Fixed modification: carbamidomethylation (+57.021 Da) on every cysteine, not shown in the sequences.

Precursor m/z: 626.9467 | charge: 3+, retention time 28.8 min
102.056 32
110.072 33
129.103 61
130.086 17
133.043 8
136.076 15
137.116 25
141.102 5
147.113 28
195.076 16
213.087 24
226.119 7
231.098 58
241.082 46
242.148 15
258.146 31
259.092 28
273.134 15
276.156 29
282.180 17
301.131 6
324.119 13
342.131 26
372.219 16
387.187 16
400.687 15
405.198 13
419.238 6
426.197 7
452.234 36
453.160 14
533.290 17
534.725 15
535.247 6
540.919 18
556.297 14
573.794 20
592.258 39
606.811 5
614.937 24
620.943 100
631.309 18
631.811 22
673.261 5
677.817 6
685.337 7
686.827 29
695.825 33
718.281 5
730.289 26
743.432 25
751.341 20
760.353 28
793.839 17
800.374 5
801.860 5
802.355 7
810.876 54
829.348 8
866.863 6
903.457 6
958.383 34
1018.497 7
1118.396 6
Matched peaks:
* 102.056 = a1
* 129.103 = y1-H2O
* 130.086 = y1-NH3
* 133.043 = imm C(cam)
* 147.113 = y1
* 231.098 = a2
* 241.082 = b2-H2O
* 258.146 = y2-H2O
* 259.092 = b2
* 276.156 = y2
* 342.131 = b3-H2O
* 372.219 = y6++
* 387.187 = y3-H2O
* 405.198 = y3
* 452.234 = y7++
* 533.290 = y4
* 540.919 = y13+++
* 573.794 = y9++
* 620.943 = precursor-H2O+++
* 631.309 = y10++
* 631.811 = y10++ isotope
* 686.827 = y11-H2O++
* 695.825 = y11++
* 743.432 = y6
* 751.341 = y12-H2O++
* 760.353 = y12++
* 793.839 = b13-NH3++
* 801.860 = y13-H2O++
* 802.355 = y13-H2O++ isotope
* 810.876 = y13++
* 866.863 = b14++
* 903.457 = y7
* 1018.497 = y8
* 1118.396 = b9-H2O
Top hit: EETQ[+0.9840]EDKDCPIKEEK [99%]
Elemental formula: C76H123N19O34S
Theoretical neutral mass: 1877.8201 Da
Intensity explained: 67%
Cleavages seen: 12 of 14
Source protein: Tyrosine-protein phosphatase non-receptor type 1 (PTPN1, P18031)
Location: 336-350
Species: Homo sapiens
Neutral mass: 1877.818 Da
Stretches of unproven order: P10-I11

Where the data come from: The sample was prepared from Homo sapiens. Conditions of this sample: material: formalin-fixed paraffin-embedded tumor tissue; clinical group: diffuse large B-cell lymphoma; mixed: patient tumor and super-SILAC cell line standard; extract: tryptic peptides, strong anion exchange fractionation. Enzymatic digestion was performed using trypsin. Fragmentation by HCD.